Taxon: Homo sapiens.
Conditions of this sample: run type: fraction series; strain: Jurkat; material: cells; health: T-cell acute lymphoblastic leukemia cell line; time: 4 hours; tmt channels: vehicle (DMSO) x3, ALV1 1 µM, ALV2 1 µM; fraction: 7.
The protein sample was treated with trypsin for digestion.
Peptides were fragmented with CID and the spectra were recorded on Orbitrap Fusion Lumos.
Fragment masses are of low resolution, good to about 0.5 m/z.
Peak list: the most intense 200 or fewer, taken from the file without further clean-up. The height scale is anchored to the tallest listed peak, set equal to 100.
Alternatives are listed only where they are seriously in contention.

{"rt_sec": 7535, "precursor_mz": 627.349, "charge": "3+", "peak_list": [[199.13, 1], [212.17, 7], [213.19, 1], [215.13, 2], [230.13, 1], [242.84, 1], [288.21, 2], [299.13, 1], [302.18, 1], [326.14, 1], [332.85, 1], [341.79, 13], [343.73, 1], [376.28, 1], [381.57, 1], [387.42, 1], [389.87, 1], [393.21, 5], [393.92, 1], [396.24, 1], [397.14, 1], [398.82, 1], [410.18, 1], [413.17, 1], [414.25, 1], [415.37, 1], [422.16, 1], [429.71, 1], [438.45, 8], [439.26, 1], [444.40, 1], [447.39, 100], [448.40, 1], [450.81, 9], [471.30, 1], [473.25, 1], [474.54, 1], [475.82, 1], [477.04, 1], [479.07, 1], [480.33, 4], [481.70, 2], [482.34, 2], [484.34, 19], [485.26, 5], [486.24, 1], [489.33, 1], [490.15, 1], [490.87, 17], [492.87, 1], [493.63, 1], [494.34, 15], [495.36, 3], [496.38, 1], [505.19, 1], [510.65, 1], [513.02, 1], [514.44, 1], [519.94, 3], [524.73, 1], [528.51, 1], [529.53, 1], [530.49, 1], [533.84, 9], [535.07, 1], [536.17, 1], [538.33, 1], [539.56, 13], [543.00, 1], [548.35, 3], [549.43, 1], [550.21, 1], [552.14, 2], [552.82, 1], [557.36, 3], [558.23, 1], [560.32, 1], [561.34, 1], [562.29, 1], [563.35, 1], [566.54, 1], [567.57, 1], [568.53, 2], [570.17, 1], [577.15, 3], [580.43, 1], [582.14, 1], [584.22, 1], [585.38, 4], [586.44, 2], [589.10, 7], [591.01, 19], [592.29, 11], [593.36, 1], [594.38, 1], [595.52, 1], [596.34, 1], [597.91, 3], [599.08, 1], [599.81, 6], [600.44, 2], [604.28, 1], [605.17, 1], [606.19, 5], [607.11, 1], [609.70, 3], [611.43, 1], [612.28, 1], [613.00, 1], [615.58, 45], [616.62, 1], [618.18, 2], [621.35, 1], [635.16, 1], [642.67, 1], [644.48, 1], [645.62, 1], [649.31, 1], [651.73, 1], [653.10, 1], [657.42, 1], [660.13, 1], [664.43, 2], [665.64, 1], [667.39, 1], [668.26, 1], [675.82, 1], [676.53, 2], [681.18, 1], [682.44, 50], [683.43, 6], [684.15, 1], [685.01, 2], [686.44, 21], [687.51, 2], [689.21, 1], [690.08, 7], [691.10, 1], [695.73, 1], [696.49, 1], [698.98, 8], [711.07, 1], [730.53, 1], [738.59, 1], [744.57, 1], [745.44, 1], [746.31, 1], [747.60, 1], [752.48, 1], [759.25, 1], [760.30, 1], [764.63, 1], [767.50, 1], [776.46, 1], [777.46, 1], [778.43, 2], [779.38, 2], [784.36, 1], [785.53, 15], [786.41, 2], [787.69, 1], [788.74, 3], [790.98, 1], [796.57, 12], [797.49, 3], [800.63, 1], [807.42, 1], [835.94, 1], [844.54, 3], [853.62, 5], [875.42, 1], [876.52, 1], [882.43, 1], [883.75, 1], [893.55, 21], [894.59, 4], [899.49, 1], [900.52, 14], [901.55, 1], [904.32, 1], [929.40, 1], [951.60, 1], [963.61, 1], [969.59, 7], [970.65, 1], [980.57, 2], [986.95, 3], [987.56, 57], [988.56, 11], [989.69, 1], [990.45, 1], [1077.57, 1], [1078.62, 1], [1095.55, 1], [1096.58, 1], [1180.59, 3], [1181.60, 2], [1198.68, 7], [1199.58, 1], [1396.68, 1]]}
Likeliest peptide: (+229.16)-VDIEVDSPNPTPVLR [0.99]
Calculated mass: 1879.0254 Da
Share of listed intensity explained: 69%
Bonds covered: 11 of 14
Residues whose order the peaks leave open: V1-I3, P12-V13
Annotated peaks: 288.21 -> y2, 484.34 -> y4, 585.38 -> y5, 682.44 -> y6, 341.79 -> y6²⁺, 796.57 -> y7, 893.55 -> y8, 447.39 -> y8²⁺, 980.57 -> y9, 490.87 -> y9²⁺, 548.35 -> y10²⁺, 597.91 -> y11²⁺, 557.36 -> b3, 686.44 -> b4, 785.53 -> b5, 900.52 -> b6, 450.81 -> b6²⁺, 987.56 -> b7, 494.34 -> b7²⁺, 1198.68 -> b9, 599.81 -> b9²⁺, 698.98 -> b11²⁺, 853.62 -> b14²⁺, 664.43 -> y6-H2O, 438.45 -> y8-H2O²⁺, 539.56 -> y10-H2O²⁺, 969.59 -> b7-H2O, 533.84 -> b8-H2O²⁺, 1180.59 -> b9-H2O, 591.01 -> b9-H2O²⁺, 690.08 -> b11-H2O²⁺, 844.54 -> b14-H2O²⁺, 558.23 -> b3 13C, 683.43 -> y6 13C, 687.51 -> b4 13C, 786.41 -> b5 13C, 797.49 -> y7 13C, 894.59 -> y8 13C, 901.55 -> b6 13C, 970.65 -> b7-H2O 13C, 988.56 -> b7 13C, 1181.60 -> b9-H2O 13C, 1199.58 -> b9 13C